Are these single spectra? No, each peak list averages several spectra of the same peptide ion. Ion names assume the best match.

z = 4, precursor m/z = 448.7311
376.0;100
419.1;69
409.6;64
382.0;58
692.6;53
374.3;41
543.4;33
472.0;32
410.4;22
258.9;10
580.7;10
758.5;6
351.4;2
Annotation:
374.3	y3
409.6	y6²⁺
472.0	y11³⁺
580.7	b9²⁺
351.4	a3
Putative IDs: {"KIHTVEHEWEELNK": 0.90}
PTMs: none
Chemical formula: C80H122N22O25
Calculated mass: 1790.8951 Da
Matched intensity: 30%
Backbone bonds with an ion: 4 of 13

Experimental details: Sample origin: Plasmodium falciparum. Which fragmentation method? CID. Fragment masses are of low resolution, good to about 0.5 m/z.